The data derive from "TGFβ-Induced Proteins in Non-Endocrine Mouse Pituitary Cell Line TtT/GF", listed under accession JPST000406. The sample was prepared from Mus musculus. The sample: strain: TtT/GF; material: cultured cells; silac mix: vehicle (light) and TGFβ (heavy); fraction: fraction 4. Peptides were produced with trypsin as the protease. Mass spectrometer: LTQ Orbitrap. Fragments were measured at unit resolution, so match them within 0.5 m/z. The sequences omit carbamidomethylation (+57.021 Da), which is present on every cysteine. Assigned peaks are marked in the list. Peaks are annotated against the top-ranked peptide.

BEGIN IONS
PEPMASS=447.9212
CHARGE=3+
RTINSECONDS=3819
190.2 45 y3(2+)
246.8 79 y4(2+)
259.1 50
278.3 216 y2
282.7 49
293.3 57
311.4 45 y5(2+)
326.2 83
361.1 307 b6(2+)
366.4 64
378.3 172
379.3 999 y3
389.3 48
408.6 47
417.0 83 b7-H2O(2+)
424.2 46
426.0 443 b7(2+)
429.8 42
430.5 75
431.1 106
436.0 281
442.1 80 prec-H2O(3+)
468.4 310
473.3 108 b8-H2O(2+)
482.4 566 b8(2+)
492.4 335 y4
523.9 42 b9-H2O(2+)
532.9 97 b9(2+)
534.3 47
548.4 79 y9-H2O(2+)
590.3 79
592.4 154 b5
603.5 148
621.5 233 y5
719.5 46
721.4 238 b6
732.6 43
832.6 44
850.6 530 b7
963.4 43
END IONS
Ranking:
1) DLHLLEEITPR[+6.0201] - firm
PTMs: a heavy SILAC label on R11; Molecular formula: C53[13C]6H98N16O19; Mass error: +1.7 ppm; Explained intensity: 71%; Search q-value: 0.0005; Source protein: Utrophin (Utrn, E9Q6R7); Location: 1007-1017; Organism: Mus musculus